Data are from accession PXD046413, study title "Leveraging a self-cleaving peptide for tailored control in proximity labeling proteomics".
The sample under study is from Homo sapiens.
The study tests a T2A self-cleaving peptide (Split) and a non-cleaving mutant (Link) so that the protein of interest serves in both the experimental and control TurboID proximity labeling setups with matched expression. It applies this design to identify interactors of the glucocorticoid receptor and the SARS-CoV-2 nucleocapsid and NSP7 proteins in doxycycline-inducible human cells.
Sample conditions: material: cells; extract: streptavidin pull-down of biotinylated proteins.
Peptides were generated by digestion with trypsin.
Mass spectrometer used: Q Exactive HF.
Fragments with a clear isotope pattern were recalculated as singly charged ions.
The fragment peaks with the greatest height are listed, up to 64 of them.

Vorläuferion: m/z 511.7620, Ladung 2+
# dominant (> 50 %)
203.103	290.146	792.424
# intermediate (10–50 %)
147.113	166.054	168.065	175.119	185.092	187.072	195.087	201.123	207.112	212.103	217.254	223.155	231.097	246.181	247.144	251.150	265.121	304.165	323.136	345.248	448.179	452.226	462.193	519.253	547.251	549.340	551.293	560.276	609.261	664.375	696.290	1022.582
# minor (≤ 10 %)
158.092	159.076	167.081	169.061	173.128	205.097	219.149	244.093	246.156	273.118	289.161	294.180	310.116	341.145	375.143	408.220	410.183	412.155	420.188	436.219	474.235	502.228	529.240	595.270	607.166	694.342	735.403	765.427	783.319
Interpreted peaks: y1 +K = 147.11, y2 +V = 246.18, y3 +V = 345.25, y5 +GF = 549.34, y7 +GE = 735.40, y8 +G = 792.42, b2 +TE = 231.10, a2 = 203.10, int(EGG) = 244.09, int(GFV) = 304.17
Candidates, best first: {"TEGGEGFVVK": "99%"}
Elemental formula: C45H71N11O16
Theoretical neutral mass: 1021.5080 Da
Mass error: +1.4 ppm
Intensity explained: 28%
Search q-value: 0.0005
Source protein: Heterogeneous nuclear ribonucleoprotein H (HNRNPH1, P31943)
Location: 5-14
Organism: Homo sapiens
Order not shown by the fragments: T1-E2, G4-E5, G6-F7